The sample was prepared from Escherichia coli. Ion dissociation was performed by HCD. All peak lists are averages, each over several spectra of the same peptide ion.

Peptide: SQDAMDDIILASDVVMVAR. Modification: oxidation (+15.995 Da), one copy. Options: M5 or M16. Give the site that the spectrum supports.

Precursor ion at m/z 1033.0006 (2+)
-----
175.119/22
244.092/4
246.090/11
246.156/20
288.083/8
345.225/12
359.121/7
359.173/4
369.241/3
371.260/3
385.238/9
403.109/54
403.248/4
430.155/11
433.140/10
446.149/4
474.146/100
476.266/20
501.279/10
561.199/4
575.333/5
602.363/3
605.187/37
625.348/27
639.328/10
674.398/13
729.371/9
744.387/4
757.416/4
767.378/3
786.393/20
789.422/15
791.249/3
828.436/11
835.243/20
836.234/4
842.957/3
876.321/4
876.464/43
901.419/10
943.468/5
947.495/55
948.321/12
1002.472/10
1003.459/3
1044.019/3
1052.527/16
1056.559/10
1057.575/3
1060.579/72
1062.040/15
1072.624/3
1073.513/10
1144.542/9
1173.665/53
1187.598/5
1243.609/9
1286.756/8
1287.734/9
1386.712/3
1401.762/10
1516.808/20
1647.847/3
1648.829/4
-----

The modification resides on M5; written in full, SQDAM[Oxidation]DDIILASDVVMVAR. y9 at 947.495, y10 at 1060.579 and y11 at 1173.665 will fit M5 but will not fit M16.

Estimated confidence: high, 99%
Annotated peaks: 1060.58 [y10]; 947.50 [y9]; 1173.67 [y11]; 876.46 [y8]; 175.12 [y1]; 1516.81 [y14]; 476.27 [y4]; 246.16 [y2]; 789.42 [y7]; 674.40 [y6]; 345.23 [y3]; 1401.76 [y13]; 385.24 [internal ILAS]; 1286.76 [y12]; 575.33 [y5]